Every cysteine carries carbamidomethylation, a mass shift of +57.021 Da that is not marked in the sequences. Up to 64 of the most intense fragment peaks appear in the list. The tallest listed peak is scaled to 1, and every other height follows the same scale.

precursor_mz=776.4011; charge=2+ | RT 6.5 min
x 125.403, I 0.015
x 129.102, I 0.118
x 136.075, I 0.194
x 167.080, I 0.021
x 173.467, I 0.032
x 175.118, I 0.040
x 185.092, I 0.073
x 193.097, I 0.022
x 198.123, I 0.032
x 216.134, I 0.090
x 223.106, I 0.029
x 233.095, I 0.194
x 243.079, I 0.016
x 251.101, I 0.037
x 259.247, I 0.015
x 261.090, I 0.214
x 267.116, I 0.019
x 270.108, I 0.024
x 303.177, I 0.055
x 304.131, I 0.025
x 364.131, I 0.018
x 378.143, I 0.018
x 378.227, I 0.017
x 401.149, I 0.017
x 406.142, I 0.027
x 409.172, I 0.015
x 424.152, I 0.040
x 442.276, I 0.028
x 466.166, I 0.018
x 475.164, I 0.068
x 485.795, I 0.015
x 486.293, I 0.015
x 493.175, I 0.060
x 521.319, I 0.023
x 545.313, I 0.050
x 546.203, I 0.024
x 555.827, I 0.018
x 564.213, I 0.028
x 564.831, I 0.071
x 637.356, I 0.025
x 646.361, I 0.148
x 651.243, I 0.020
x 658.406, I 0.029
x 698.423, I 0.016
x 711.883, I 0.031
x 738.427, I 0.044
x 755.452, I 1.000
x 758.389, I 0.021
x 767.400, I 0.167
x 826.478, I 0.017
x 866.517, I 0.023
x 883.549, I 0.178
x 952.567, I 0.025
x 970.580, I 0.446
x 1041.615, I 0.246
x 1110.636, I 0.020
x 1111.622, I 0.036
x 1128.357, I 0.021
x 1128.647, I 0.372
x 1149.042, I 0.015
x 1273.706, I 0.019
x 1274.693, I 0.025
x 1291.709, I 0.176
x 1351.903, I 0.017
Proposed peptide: EMYSASKPLK(gg)GAR [99%]
Modified residues: a diglycine remnant of ubiquitin on K10
Error: +0.1 ppm
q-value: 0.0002
Observed mass: 1550.788 Da
Order taken from the database: G11-A12
Ion assignments: [(175.118, "y(1)+"), (303.177, "y(3)+"), (545.313, "y(4)+"), (658.406, "y(5)+"), (755.452, "y(6)+"), (378.227, "y(6)++"), (883.549, "y(7)+"), (442.276, "y(7)++"), (970.580, "y(8)+"), (485.795, "y(8)++"), (1041.615, "y(9)+"), (521.319, "y(9)++"), (1128.647, "y(10)+"), (564.831, "y(10)++"), (1291.709, "y(11)+"), (646.361, "y(11)++"), (711.883, "y(12)++"), (261.090, "b(2)+"), (424.152, "b(3)+"), (738.427, "y(6)-NH3+"), (866.517, "y(7)-NH3+"), (952.567, "y(8)-H2O+"), (1110.636, "y(10)-H2O+"), (1111.622, "y(10)-NH3+"), (555.827, "y(10)-H2O++"), (1273.706, "y(11)-H2O+"), (1274.693, "y(11)-NH3+"), (637.356, "y(11)-H2O++"), (243.079, "b(2)-H2O+"), (406.142, "b(3)-H2O+"), (493.175, "b(4)-H2O+"), (564.213, "b(5)-H2O+"), (651.243, "b(6)-H2O+"), (233.095, "a(2)+"), (767.400, "prec-H2O++"), (198.123, "int. SK-H2O"), (216.134, "int. SK"), (223.106, "int. YS-CO"), (251.101, "int. YS"), (409.172, "int. YSAS"), (136.075, "Y immonium"), (486.293, "y(8)++ M+1")]

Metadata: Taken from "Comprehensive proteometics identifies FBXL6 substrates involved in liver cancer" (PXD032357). Material from Mus musculus was analysed. The sample: material: liver tissue; health: tumour-adjacent tissue. Enzyme: trypsin. The instrument in this experiment was Orbitrap Fusion; ions were fragmented by HCD.